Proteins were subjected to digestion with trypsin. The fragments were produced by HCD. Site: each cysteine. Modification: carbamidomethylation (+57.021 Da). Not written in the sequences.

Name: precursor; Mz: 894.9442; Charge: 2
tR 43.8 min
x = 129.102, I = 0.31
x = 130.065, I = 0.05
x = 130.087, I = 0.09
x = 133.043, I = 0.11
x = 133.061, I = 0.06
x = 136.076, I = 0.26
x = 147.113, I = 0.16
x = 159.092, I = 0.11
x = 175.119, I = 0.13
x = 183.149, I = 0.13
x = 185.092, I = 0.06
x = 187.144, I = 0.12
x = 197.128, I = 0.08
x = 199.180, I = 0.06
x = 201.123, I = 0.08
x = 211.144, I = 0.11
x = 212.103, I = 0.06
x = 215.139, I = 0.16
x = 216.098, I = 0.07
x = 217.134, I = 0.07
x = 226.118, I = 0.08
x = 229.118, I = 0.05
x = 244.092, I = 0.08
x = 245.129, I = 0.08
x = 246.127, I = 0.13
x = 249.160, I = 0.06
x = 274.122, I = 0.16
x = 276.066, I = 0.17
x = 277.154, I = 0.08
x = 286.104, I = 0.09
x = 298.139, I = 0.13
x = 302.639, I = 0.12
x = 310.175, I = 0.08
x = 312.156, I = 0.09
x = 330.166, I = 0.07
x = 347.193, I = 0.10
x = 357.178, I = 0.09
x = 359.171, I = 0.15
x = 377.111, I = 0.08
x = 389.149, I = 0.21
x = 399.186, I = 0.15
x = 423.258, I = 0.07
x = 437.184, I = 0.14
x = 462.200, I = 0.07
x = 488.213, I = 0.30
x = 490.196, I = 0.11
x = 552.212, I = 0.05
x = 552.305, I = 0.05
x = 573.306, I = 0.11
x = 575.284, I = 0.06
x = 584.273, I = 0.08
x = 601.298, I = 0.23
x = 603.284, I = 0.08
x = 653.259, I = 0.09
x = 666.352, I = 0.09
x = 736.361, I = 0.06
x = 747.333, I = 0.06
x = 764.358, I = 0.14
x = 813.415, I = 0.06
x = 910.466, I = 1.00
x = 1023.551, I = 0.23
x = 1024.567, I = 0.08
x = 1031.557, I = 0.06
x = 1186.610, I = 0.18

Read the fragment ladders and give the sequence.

The precursor appears at m/z 894.9442 with charge 2+; its neutral mass is 1787.874 Da.

y-ion ladder, read starting at the C-terminus, from H2O plus a proton (19.018):
y1 147.113: +128.095 = K
y2 310.175: +163.062 = Y
y3 423.258: +113.083 = L/I
y4 552.305: +129.047 = E
y5 666.352: +114.047 = N
y6 813.415: +147.063 = F
y7 910.466: +97.051 = P
y8 1023.551: +113.085 = L/I
y9 1186.610: +163.059 = Y
Subtract the last y ion from the whole peptide (MH+): 602.27 = an unassigned stretch

b ladder as read from the N-terminus, with a proton (1.007) as the base:
b2 215.139: +214.132 = perhaps L/I + T (order unknown)
b3 330.166: +115.027 = D
b4 490.196: +160.030 = C(+57.02)
b5 603.284: +113.088 = L/I

The steps fix <gap 214.132>DCLYLPFNELYK, where a mass stands for residues that they leave open. I and L are not distinguished.

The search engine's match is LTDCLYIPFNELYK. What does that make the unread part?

- LT: calculated 214.132, observed 214.132
Peptide mass: 1787.880 Da (calculated).

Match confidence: near certain
Peak assignments: y1-H2O = 129.102 | y1-NH3 = 130.087 | imm(C(cam)) = 133.043 | imm(Y) = 136.076 | y1 = 147.113 | a2 = 187.144 | b2-H2O = 197.128 | b2 = 215.139 | y2 = 310.175 | b3-H2O = 312.156 | b3 = 330.166 | int NEL = 357.178 | int PFN = 359.171 | int TDC = 377.111 | int DCL = 389.149 | y3 = 423.258 | int CLY = 437.184 | a4 = 462.200 | int PFNE = 488.213 | b4 = 490.196 | int DCLY = 552.212 | y4 = 552.305 | a5 = 575.284 | int PFNEL = 601.298 | b5 = 603.284 | y5 = 666.352 | int PFNELY = 764.358 | y6 = 813.415 | y7 = 910.466 | y8 = 1023.551 | y9 = 1186.610